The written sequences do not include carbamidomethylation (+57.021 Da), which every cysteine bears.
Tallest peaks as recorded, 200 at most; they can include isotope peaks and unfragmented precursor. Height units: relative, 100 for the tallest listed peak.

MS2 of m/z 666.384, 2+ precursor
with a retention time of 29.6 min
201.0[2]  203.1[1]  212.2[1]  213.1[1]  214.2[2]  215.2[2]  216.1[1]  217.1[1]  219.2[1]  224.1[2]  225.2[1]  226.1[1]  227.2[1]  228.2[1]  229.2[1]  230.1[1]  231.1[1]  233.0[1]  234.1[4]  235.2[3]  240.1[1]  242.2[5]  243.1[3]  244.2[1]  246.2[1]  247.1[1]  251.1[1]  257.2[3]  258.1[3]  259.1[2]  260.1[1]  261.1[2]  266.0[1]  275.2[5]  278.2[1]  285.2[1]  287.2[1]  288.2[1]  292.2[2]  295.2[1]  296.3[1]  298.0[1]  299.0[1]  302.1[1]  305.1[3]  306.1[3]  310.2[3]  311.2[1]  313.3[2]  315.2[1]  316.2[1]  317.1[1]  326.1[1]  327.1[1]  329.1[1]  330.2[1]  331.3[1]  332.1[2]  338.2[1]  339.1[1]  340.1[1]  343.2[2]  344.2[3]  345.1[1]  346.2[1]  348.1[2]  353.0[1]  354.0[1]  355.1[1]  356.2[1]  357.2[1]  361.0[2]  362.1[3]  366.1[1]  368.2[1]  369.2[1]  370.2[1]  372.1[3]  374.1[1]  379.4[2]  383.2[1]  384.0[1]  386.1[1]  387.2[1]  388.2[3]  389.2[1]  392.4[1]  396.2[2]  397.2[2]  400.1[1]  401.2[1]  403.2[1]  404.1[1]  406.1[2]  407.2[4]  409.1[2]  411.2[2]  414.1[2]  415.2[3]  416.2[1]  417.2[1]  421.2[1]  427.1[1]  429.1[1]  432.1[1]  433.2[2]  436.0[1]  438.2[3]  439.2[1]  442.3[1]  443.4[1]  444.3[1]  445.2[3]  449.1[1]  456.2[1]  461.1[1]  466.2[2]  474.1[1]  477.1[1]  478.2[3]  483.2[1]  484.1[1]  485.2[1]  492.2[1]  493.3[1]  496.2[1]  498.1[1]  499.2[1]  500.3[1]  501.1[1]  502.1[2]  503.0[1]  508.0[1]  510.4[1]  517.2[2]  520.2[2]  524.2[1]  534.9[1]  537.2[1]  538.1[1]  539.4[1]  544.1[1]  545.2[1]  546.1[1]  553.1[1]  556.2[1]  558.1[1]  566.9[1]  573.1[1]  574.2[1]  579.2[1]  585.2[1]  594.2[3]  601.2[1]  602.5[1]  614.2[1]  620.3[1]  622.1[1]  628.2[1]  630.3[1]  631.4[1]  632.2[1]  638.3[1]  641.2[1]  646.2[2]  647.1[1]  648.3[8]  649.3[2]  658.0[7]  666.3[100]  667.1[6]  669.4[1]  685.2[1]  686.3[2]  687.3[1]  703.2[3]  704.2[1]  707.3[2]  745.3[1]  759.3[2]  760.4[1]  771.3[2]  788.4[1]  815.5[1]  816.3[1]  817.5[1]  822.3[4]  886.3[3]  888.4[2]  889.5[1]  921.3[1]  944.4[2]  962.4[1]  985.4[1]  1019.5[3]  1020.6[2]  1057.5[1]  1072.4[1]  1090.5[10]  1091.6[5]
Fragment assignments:
y2 +KK	275.2
y3 +L	388.2
y4 +E	517.2
y5 +E	646.2
y7 +EI	888.4
y8 +M	1019.5
y9 +A	1090.5
b2 +KI	242.2
b6	686.3
b7 +E	815.5
b8 +E	944.4
b9 +L	1057.5
y2-NH3	258.1
y3-H2O	370.2
b2-H2O	224.1
b3-H2O	295.2
b4-NH3	427.1
b5-NH3	556.2
b6-NH3	669.4
a2	214.2
a3	285.2
y3 iso1	389.2
y5 iso1	647.1
b6 iso1	687.3
y7 iso1	889.5
y8 iso1	1020.6
y9 iso1	1091.6
Putative IDs:
- KIAMEIEELKK (0.99)
Modifications: none
Molecular formula: C59H106N14O18S
Calculated monoisotopic mass: 1330.7530 Da
Share of listed intensity explained: 15%
Bond coverage: 7 of 10
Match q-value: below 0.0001
Protein's organism: Bacillus subtilis
Measured neutral mass: 1330.753 Da

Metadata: The sample is from Bacillus subtilis subsp. subtilis NCIB 3610 = ATCC 6051 = DSM 10. Experimental condition: strain: NCIB 3610; material: pellicle biofilm cells; time: 28 h. The digesting enzyme was trypsin. Ions fragmented via HCD. Fragments were measured at unit resolution, so match them within 0.5 m/z.